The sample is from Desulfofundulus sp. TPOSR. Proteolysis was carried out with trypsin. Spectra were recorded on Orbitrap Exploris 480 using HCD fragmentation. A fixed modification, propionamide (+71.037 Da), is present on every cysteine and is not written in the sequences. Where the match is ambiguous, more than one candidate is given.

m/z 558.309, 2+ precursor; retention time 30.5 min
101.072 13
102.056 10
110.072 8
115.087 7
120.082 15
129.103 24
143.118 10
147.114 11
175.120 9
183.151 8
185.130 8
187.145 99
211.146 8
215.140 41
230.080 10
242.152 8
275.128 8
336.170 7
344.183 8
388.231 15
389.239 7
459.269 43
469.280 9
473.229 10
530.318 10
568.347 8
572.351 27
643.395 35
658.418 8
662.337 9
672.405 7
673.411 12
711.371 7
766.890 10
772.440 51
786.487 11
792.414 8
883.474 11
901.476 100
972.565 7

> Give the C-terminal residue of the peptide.
R (arginine).

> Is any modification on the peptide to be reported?
No, nothing to report.

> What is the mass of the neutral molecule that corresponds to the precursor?
The neutral mass is 1114.603 Da, from (m/z − 1.00728) × 2.

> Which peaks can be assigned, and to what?
102.056 Imm-E
175.120 y1
185.130 int(AL)
187.145 a2
215.140 b2
344.183 b3
388.231 y4
459.269 y5
473.229 b4
572.351 y6
643.395 y7
772.440 y8
883.474 y9-H2O
901.476 y9

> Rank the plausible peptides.
TLEEALAAAAR (0.99)